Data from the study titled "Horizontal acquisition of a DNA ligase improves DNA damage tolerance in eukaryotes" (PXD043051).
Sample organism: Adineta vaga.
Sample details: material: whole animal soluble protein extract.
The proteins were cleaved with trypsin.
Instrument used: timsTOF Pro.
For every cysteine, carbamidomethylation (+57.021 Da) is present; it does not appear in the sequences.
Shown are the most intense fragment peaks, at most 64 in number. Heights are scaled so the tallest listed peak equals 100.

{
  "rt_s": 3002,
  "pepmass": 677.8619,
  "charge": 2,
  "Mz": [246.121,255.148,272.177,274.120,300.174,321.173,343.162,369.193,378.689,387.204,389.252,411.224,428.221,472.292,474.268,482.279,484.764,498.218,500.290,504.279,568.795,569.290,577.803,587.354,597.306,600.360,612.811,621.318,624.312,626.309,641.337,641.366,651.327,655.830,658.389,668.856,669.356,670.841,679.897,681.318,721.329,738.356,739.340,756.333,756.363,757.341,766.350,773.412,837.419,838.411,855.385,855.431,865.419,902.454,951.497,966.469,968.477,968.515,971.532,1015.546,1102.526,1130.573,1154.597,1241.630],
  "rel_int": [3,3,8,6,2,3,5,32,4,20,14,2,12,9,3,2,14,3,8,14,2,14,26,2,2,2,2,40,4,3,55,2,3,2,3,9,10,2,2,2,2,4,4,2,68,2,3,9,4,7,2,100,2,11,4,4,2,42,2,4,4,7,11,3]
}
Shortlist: {"LSWLVDHDTLR": 0.99}
Molecular formula: C61H95N17O18
Calculated monoisotopic mass: 1353.7041 Da
Mass error: +3.8 ppm
Explained intensity: 85%
Backbone bonds with an ion: 8 of 10
Residues whose order the peaks leave open: T9-R11
What each peak is: 272.177 WL-CO internal, 274.120 SW internal, 300.174 WL internal, 321.173 y5++, 369.193 b3-H2O, 378.689 y6++, 387.204 b3, 389.252 y3, 428.221 y7++, 472.292 a4, 482.279 b4-H2O, 484.764 y8++, 500.290 b4, 504.279 y4, 568.795 y9-H2O++, 569.290 y9-NH3++, 577.803 y9++, 612.811 y10-NH3++, 621.318 y10++, 624.312 y5-NH3, 641.337 y5, 668.856 parent-H2O++, 669.356 parent-H2O++ M+1, 738.356 y6-H2O, 739.340 y6-NH3, 756.363 y6, 837.419 y7-H2O, 838.411 y7-NH3, 855.431 y7, 951.497 y8-NH3, 966.469 b8, 968.515 y8, 1154.597 y9, 1241.630 y10